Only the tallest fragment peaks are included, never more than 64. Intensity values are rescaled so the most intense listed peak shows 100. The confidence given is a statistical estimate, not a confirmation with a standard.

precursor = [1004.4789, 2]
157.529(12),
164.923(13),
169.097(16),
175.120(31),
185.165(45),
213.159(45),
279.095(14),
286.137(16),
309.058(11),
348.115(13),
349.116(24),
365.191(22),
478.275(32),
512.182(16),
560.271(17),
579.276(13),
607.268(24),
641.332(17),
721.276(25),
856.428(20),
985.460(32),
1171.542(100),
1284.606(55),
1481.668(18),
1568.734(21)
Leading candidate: VLYSNM(+15.99)LGEENTYLW(+3.99)R (good, 90%)
Modified residues: oxidation on M6 and oxidation to kynurenine on W15
Calculated mass: 2006.9408 Da
Precursor error: +1.2 ppm
Intensity explained: 73%
Bonds covered: 9 of 15
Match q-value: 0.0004
Protein: Solute carrier family 25 member 3 (SLC25A3, Q00325)
Organism: Homo sapiens
Order not shown by the fragments: V1-L2, Y3-M6, G8-E9, N11-T12
Assigned peaks: 175.120 (y1), 365.191 (y2), 478.275 (y3), 641.332 (y4), 856.428 (y6), 985.460 (y7), 1171.542 (y9), 1284.606 (y10), 213.159 (b2), 1568.734 (y13-CH4SO), 560.271 (b5-NH3), 185.165 (a2), 349.116 (SNM(+15.99) internal), 512.182 (YSNM(+15.99) internal)

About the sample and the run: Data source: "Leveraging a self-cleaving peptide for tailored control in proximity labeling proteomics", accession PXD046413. The biological material was derived from Homo sapiens. Conditions of this sample: material: cells; extract: streptavidin pull-down of biotinylated proteins. Protein cleavage by trypsin. Measurements were performed with Q Exactive HF as the instrument. Note that fragments of known charge are reported as if singly charged.